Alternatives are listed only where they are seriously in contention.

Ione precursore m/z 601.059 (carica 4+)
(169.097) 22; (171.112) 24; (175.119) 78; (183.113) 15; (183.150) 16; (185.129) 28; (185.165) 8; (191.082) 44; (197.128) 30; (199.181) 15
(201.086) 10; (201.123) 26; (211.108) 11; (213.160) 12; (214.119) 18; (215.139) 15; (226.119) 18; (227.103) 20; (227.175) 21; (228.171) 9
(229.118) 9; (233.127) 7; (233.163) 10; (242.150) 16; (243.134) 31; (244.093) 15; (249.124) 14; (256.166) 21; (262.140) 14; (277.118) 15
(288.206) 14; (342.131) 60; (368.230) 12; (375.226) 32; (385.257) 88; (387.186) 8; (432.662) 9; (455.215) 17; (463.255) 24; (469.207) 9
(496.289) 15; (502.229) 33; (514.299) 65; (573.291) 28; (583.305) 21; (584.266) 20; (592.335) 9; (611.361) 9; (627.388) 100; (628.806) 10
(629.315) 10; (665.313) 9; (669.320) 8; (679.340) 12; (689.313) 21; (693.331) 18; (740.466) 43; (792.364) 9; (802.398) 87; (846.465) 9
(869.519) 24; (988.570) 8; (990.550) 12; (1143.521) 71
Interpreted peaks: {"y1+": 175.119, "y2+": 288.206, "y3+": 385.257, "y4+": 514.299, "y5+": 627.388, "y6+": 740.466, "y7+": 869.519, "b7+": 689.313, "b8+": 802.398, "b11+": 1143.521, "b12++": 628.806, "b13++": 693.331, "y3-NH3+": 368.230, "y4-H2O+": 496.289, "GL internal": 171.112, "LI-CO internal": 199.181, "DL-CO internal": 201.123, "NV internal": 214.119, "LE-CO internal": 215.139, "PE internal": 227.103, "LI internal": 227.175, "DL internal": 229.118, "LE internal": 243.134, "EF-CO internal": 249.124, "EF internal": 277.118, "PED internal": 342.131, "LPED internal": 455.215}
Call: SHHNVGGLPEDLEFELIEPLR, near certain, 99%
Explained intensity: 61%
Backbone bonds with an ion: 12 of 20
Source protein: GMP synthase [glutamine-hydrolyzing] (guaA, A0ABY3Z181)
Neutral mass: 2400.207 Da

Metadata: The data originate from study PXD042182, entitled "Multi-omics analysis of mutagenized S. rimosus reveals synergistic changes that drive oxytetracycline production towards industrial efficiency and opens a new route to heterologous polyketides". The sample originates from Streptomyces rimosus subsp. rimosus. Experimental condition: material: cells. The digesting enzyme was trypsin. Acquisition was done on Q Exactive HF. The software merged each recognised isotope cluster into one peak at charge 1.